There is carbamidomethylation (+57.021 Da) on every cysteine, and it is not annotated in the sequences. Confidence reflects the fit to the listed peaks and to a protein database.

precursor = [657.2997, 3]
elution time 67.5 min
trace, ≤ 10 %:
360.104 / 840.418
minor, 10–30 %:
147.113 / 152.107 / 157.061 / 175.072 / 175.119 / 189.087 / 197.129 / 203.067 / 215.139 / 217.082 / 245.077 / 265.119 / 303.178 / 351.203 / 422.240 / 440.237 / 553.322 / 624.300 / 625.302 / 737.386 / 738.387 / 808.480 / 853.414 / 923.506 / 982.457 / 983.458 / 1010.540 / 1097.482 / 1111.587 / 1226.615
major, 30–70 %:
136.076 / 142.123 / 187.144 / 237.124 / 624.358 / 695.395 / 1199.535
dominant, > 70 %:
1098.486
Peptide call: SDGGYTYDTSDLAALHQR (prob. 0.99)
Modifications: none
Error: -2.1 ppm
Explained intensity: 37%
Cleavages seen: 12 of 17
Taxon: Dicentrarchus labrax
Precursor neutral mass: 1968.877 Da
Fragment matches: 136.08 -> imm Y, 175.07 -> a2, 175.12 -> y1, 203.07 -> b2, 303.18 -> y2, 440.24 -> y3, 553.32 -> y4, 624.36 -> y5, 695.40 -> y6, 808.48 -> y7, 923.51 -> y8, 1010.54 -> y9, 1111.59 -> y10, 1226.62 -> y11

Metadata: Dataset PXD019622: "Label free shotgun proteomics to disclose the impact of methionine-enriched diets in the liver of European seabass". Sample source (organism): Dicentrarchus labrax. Sample conditions: material: liver; time: 85 days of feeding. Protein digestion was performed with trypsin. Acquired on Q Exactive.